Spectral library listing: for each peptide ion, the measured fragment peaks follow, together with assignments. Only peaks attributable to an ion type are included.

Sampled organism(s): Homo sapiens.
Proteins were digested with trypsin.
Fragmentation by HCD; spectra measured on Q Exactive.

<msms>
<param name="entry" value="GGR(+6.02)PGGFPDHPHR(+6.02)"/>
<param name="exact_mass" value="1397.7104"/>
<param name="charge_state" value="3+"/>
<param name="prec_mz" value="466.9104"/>
<mz_array>110.0719 120.0814 127.0870 155.0815 181.1395 277.1705 301.1699 318.2001 415.2528 461.2427 488.2643 552.3040 607.3405 635.3303 847.4061</mz_array>
<intensity_array>100 14 9 13 51 9 8 10 64 11 12 16 22 26 27</intensity_array>
<annotation>"immonium H" "immonium F" "int(PG-CO)" "int(PG)" "y1" "b3" "y2-NH3" "y2" "y3" "precursor-NH3+++" "b6" "y4" "a7" "b7" "b9"</annotation>
</msms>
Chance of being right: 99%

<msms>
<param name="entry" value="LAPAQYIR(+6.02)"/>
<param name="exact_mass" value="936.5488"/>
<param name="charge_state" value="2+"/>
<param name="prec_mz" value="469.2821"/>
<mz_array>136.0758 157.1339 181.1392 185.1285 297.1552 377.2218 457.2877 567.3333 585.3464 656.3839 753.4369</mz_array>
<intensity_array>34 49 36 25 12 100 33 10 59 94 84</intensity_array>
<annotation>"immonium Y" "a2" "y1" "b2" "int(PAQ)" "y6++" "y3" "y4-H2O" "y4" "y5" "y6"</annotation>
</msms>
Chance of being right: 99%

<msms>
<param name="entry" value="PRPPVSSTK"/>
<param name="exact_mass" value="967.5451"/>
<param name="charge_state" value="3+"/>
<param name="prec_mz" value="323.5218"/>
<mz_array>129.1025 130.0865 147.1128 176.1102 224.6372 248.1618 254.1623 351.2146 358.2025 422.2252 436.2521 547.3375</mz_array>
<intensity_array>100 23 33 13 23 19 55 79 16 87 15 18</intensity_array>
<annotation>"y1-H2O" "y1-NH3" "y1" "b3++" "b4++" "y2" "b2" "b3" "y7++" "y4" "y8++" "b5"</annotation>
</msms>
Chance of being right: 99%

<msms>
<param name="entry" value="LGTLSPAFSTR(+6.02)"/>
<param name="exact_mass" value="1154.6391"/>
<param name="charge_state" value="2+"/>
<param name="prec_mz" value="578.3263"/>
<mz_array>143.1182 159.0772 169.0971 171.1137 173.1294 181.1398 185.0938 187.1450 197.1301 201.1238 215.1396 254.1509 272.1609 302.1725 306.1469 342.6906 359.1912 367.2387 369.2210 386.2090 454.2661 484.2686 516.2866 587.3246 666.3629 667.3506 684.3795 771.4117 884.4985 1024.5466 1042.5647</mz_array>
<intensity_array>4 4 4 11 3 6 2 12 3 5 4 23 21 3 3 11 5 2 5 3 8 7 5 9 3 3 100 77 19 3 17</intensity_array>
<annotation>"a2" "int(GT)" "int(PA)" "b2" "int(LS-CO)" "y1" "int(SP)" "int(TL-CO)" "int(TL-H2O)" "int(LS)" "int(TL)" "b3-H2O" "b3" "int(TLS)" "int(AFS)" "y6++" "int(GTLS)" "b4-H2O" "y3" "y7++" "b5-H2O" "y9-H2O++" "y4" "y5" "y6-H2O" "y6-NH3" "y6" "y7" "y8" "y10-H2O" "y10"</annotation>
</msms>
Chance of being right: 99%